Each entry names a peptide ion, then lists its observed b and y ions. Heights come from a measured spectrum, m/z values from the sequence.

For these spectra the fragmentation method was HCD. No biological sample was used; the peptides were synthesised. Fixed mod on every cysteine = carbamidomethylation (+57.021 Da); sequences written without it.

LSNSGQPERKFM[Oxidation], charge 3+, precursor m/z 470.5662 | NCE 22
166.053	6	y1
201.123	21	b2
313.122	1	y2
315.166	1	b3
402.198	1	b4
412.210	2	y6^2
459.220	1	b5
476.239	1	y7^2
504.750	10	y8^2
548.266	22	y9^2
605.288	100	y10^2
648.804	98	y11^2
823.413	3	y6

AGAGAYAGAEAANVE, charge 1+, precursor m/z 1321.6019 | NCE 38
129.066	36	b2
148.060	2	y1
200.103	51	b3
247.129	4	y2
257.124	100	b4
328.162	96	b5
491.225	46	b6
562.262	14	b7
619.283	15	b8
690.321	4	b9
819.363	10	b10

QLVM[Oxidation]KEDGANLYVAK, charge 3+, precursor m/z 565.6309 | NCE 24
147.113	19	y1
218.150	31	y2
240.644	1	y4^2
242.150	19	b2
297.186	5	y5^2
317.218	21	y3
341.218	4	b3
354.208	13	y6^2
373.199	2	b6^2
389.727	3	y7^2
418.237	4	y8^2
430.713	3	b7^2
459.223	1	b8^2
475.751	2	y9^2
480.282	65	y4
488.254	2	b4
494.742	3	b9^2
540.272	1	y10^2
551.763	4	b10^2
593.366	39	y5
604.320	38	y11^2
608.306	4	b11^2
677.837	64	y12^2
689.837	3	b12^2
707.409	60	y6
727.371	100	y13^2
739.371	1	b13^2
745.391	1	b6
774.890	1	b14^2
778.446	8	y7
783.913	14	y14^2
835.467	23	y8
860.418	1	b7
917.440	1	b8
950.494	12	y9
988.477	1	b9
1079.537	5	y10
1207.632	2	y11

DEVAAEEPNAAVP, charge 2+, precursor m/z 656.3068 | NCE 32
116.071	100	y1
215.139	12	y2
245.077	36	b2
344.145	19	b3
415.182	9	b4
486.219	4	b5
615.262	6	b6
744.305	9	b7
955.400	3	b9
968.468	3	y10
1026.438	3	b10
1097.475	4	b11
1196.579	4	y12

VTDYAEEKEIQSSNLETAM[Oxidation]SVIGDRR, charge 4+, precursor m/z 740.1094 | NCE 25
166.114	5	y2^2
175.119	2	y1
201.123	39	b2
316.150	15	b3
331.220	6	y2
479.214	5	b4
522.263	2	y14^3
533.240	5	b9^2
550.251	4	b5
561.290	7	y10^2
589.782	2	b10^2
593.960	2	y16^3
625.812	16	y11^2
653.812	4	b11^2
679.293	3	b6
682.354	11	y12^2
697.328	4	b12^2
717.367	6	y19^3
739.375	16	y13^2
760.381	11	y20^3
782.891	13	y14^2
803.396	23	y21^3
826.407	37	y15^2
827.075	46	y22^3
881.429	36	y23^3
890.436	23	y16^2
919.771	100	y24^3
946.978	7	y17^2
953.454	48	y25^3
1011.500	7	y18^2
1065.474	8	b9
1178.558	5	b10

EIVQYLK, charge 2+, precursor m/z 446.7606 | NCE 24
147.113	38	y1
243.134	18	b2
260.197	21	y2
276.163	6	y4^2
325.697	46	y5^2
423.260	59	y3
551.319	82	y4
650.387	100	y5

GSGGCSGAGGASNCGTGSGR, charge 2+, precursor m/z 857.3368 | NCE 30
175.119	6	y1
232.140	15	y2
259.104	6	b4
319.172	12	y3
376.194	30	y4
419.134	10	b5
477.242	9	y5
506.166	4	b6
534.263	24	y6
563.188	4	b7
634.225	9	b8
648.273	4	y15^2
694.294	22	y7
728.289	4	y16^2
756.799	6	y17^2
785.310	9	y18^2
808.337	27	y8
819.305	6	b11
895.369	49	y9
966.406	17	y10
1023.427	27	y11
1080.449	100	y12
1151.486	28	y13
1208.507	59	y14
1295.539	38	y15

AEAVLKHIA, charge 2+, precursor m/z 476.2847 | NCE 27
201.087	100	b2
203.139	25	y2
272.124	63	b3
291.192	3	y5^2
340.198	35	y3
340.726	10	y6^2
371.193	19	b4
375.219	23	b7^2
376.245	78	y7^2
431.761	51	b8^2
440.766	43	y8^2
468.293	29	y4
484.277	7	b5
581.377	60	y5
612.372	4	b6
680.445	41	y6
749.430	36	b7
751.482	89	y7
880.525	4	y8

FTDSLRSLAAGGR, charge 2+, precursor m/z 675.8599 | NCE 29
175.119	13	y1
249.123	6	b2
289.162	3	y3
360.199	6	y4
364.150	3	b3
394.230	2	y8^2
431.236	5	y5
450.772	2	y9^2
451.182	2	b4
494.288	100	y10^2
551.802	7	y11^2
564.266	2	b5
602.326	2	y12^2
631.352	15	y7
720.367	5	b6
920.484	3	b8
991.521	6	b9
1062.558	5	b10
1119.579	3	b11
1176.601	6	b12

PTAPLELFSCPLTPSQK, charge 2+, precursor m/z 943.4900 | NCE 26
147.113	3	y1
199.108	7	b2
270.145	20	b3
275.171	2	y2
362.203	3	y3
367.198	2	b4
459.256	100	y4
480.282	8	b5
560.304	18	y5
609.324	17	b6
673.388	1	y6
722.408	16	b7
770.441	32	y7
808.921	31	y14^2
844.440	15	y15^2
869.477	8	b8
930.471	16	y8
956.509	5	b9
1017.503	28	y9
1116.539	7	b10
1164.572	30	y10
1277.656	17	y11
1326.676	3	b12
1406.698	6	y12
1427.724	7	b13
1616.835	6	y14

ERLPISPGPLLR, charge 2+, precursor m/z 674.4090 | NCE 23
175.119	17	y1
286.151	17	b2
399.235	6	b3
475.295	4	y9^2
609.888	100	y11^2
949.583	23	y9
1060.615	5	b10
1062.667	17	y10
1173.699	8	b11